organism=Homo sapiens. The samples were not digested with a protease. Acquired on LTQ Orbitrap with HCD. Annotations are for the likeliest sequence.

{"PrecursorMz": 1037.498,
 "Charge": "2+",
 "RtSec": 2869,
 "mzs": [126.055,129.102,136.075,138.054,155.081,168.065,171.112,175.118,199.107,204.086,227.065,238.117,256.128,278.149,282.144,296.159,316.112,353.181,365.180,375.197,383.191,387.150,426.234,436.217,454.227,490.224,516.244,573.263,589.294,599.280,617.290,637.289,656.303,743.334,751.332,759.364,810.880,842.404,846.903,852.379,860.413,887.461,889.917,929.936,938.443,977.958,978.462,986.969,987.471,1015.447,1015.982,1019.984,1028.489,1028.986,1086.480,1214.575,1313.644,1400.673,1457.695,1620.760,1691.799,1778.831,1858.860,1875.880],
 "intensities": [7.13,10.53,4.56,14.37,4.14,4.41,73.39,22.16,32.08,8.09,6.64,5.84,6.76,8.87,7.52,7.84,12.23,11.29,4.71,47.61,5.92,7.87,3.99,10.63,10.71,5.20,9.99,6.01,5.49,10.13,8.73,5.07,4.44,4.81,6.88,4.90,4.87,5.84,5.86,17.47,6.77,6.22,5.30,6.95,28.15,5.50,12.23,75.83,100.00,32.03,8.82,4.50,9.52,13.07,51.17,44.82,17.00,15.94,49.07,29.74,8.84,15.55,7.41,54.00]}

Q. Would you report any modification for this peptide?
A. The answer is no.

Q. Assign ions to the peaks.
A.
175.118,y_1 +R
375.197,y_3 +AE
490.224,y_4 +D
637.289,y_5 +F
751.332,y_6 +N
852.379,y_7 +T
1015.447,y_8 +Y
1086.480,y_9 +A
1214.575,y_10 +K
1313.644,y_11 +V
1400.673,y_12 +S
1457.695,y_13 +G
1620.760,y_14 +Y
810.880,y_14 2+
1691.799,y_15 +A
1778.831,y_16 +S
889.917,y_16 2+
1875.880,y_17 +P
938.443,y_17 2+
986.969,y_18 2+ +P
199.107,b_2 +TP
296.159,b_3 +P
383.191,b_4 +S
454.227,b_5 +A
617.290,b_6 +Y
860.413,b_9 +GSV
1858.860,y_17-NH3
929.936,y_17-NH3 2+
977.958,y_18-H2O 2+
978.462,y_18-NH3 2+
278.149,b_3-H2O
365.180,b_4-H2O
436.217,b_5-H2O
599.280,b_6-H2O
656.303,b_7-H2O
743.334,b_8-H2O
842.404,b_9-H2O
171.112,a_2
426.234,a_5
589.294,a_6
1028.489,precursor-H2O 2+
1028.986,precursor-NH3 2+
238.117,internal PSA-H2O
256.128,internal PSA
282.144,internal PPS
316.112,internal DAE
353.181,internal PPSA
516.244,internal PPSAY
573.263,internal PPSAYG
136.075,Y immonium
987.471,y_18 2+ iso1

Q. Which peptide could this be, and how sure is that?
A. TPPSAYGSVKAYTNFDAER
Match probability: 99%
Alternatives: none

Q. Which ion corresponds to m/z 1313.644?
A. m/z 1313.644 is identified as y_11, representing the last 11 residues (VKAYTNFDAER), charge 1+.

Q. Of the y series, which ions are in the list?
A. y1, y3, y4, y5, y6, y7, y8, y9, y10, y11, y12, y13, y14, y15, y16, y17 and y18.